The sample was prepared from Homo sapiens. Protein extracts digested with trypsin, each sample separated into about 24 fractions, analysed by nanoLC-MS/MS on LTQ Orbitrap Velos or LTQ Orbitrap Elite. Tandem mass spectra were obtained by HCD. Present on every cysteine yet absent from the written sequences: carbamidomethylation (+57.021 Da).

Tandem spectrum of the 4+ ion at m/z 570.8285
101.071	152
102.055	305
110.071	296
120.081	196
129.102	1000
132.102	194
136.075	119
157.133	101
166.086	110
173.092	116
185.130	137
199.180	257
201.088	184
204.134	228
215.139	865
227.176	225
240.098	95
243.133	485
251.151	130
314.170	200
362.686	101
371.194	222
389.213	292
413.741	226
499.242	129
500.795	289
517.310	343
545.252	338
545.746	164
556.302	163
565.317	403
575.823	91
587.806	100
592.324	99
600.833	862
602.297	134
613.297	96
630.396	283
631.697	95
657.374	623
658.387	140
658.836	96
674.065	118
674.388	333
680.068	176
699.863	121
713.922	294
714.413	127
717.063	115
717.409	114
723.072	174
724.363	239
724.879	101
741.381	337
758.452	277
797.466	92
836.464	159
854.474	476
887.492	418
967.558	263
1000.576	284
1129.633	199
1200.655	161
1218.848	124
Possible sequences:
* LEQQNKILLAELEQLKGQGK (confidence 0.99)
PTMs: none | Chemical formula: C100H174N28O32 | Monoisotopic mass: 2279.2849 Da | Precursor mass error: -0.0 ppm | Cleavages seen: 17 of 19 | From protein: Vimentin (VIM, P08670) | Location: 124-143 | Neutral mass: 2279.285 Da | Residues the ladder does not order: G17-Q18, G19-K20
Annotated peaks: 204.134: y2, 389.213: y4, 517.310: y5, 630.396: y6, 758.452: y7, 887.492: y8, 1000.576: y9, 500.795: y9(2+), 1129.633: y10, 565.317: y10(2+), 1200.655: y11, 600.833: y11(2+), 657.374: y12(2+), 713.922: y13(2+), 680.068: y18(3+), 723.072: y19(3+), 243.133: b2, 371.194: b3, 499.242: b4, 613.297: b5, 741.381: b6, 854.474: b7, 967.558: b8, 129.102: y1-18, 556.302: y10-18(2+), 592.324: y11-17(2+), 724.363: b6-17, 362.686: b6-17(2+), 836.464: b7-18, 215.139: a2, 157.133: int LA-28, 173.092: int AE-28, 185.130: int LA, 199.180: int IL-28, 201.088: int AE, 227.176: int IL, 314.170: int LAE, 101.071: immonium Q, 102.055: immonium E